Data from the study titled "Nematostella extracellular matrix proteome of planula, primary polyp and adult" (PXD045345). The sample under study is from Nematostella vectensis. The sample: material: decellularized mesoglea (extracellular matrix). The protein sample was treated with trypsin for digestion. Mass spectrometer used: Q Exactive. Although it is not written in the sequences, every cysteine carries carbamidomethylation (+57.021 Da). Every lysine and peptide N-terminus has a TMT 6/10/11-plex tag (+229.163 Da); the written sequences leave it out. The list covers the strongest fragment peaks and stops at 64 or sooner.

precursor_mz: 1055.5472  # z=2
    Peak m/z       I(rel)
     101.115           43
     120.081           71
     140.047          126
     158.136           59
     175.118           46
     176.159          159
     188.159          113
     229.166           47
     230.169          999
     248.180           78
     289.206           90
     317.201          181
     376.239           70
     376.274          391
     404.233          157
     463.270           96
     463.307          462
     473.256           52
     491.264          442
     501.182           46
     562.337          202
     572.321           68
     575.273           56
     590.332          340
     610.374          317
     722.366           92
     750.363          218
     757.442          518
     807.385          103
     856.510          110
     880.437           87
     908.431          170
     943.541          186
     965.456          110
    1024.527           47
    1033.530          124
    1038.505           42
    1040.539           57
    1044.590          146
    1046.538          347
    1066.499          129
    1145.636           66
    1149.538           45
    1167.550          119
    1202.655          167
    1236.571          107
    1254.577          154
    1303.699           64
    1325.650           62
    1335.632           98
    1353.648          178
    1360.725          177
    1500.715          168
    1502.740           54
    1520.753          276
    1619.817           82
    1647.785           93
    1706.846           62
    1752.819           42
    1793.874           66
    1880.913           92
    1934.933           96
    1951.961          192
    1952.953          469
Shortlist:
  SSSVCGTGTTSVFFSK (0.99)
PTMs: only the fixed ones
Monoisotopic mass: 2109.0818 Da
Matched intensity: 81%
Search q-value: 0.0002
Order not fixed by the main ion series: none
Assignments: 230.169 (intact tag); 757.442 (y4); 463.307 (y2); 491.264 (b3); 376.274 (y1); 1046.538 (precursor-H2O++); 590.332 (b4); 610.374 (y3); 1520.753 (y12); 750.363 (b5); 562.337 (a4); 943.541 (y6); 317.201 (b1); 1353.648 (b12); 1360.725 (y11); 908.431 (b7); 1500.715 (b13); 1202.655 (y9); 404.233 (b2); 1254.577 (b11); 1044.590 (y7); 1066.499 (b9); 1167.550 (b10); 856.510 (y5); 965.456 (b8); 1236.571 (b11-H2O); 807.385 (b6); 1335.632 (b12-H2O); 463.270 (a3); 1647.785 (b14); 722.366 (a5); 289.206 (a1); 880.437 (a7); 1619.817 (y13); 120.081 (imm. F); 376.239 (a2); 572.321 (b4-H2O); 1793.874 (y15); 1145.636 (y8); 1303.699 (y10); 1325.650 (a12); 1706.846 (y14); 1502.740 (y12-H2O); 473.256 (b3-H2O); 1149.538 (b10-H2O); 1038.505 (a9)